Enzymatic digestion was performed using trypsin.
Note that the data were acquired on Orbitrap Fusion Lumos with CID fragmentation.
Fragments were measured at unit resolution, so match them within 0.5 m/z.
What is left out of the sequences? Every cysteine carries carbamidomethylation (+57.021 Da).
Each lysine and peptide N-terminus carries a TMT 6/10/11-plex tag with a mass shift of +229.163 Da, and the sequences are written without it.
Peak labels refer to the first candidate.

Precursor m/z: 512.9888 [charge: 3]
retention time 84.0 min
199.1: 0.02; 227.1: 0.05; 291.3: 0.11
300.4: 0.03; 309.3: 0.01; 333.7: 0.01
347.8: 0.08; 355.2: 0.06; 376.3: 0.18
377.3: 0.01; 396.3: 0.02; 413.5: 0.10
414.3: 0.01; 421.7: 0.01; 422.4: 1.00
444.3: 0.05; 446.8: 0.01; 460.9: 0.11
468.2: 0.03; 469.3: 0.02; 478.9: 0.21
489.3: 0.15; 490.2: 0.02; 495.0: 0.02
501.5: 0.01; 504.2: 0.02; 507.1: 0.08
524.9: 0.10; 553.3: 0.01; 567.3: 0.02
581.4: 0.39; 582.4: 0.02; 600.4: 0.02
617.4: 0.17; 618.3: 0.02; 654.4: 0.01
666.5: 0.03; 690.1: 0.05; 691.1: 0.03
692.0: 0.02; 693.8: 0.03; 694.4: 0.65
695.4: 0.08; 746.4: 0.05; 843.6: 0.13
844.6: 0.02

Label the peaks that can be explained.
y_1 +K = 376.3, y_2 +L = 489.3, y_3 +Q = 617.4, y_4 +E = 746.4, y_5 +P = 843.6, y_5++ = 422.4, y_6++ +L = 478.9, b_2 +TI = 444.3, b_3++ +H = 291.3, b_4 +L = 694.4, b_4++ = 347.8, b_5++ +P = 396.3, b_6++ +E = 460.9, b_7++ +Q = 524.9, b_3 or b_8++ = 581.4, parent-H2O+++ = 507.1, y_1 isotope = 377.3, y_2 isotope = 490.2, y_3 isotope = 618.3, b_4 isotope = 695.4, y_5 isotope = 844.6

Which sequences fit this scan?
TIHLPEQLK
Confidence: 99%

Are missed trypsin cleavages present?
No missed sites.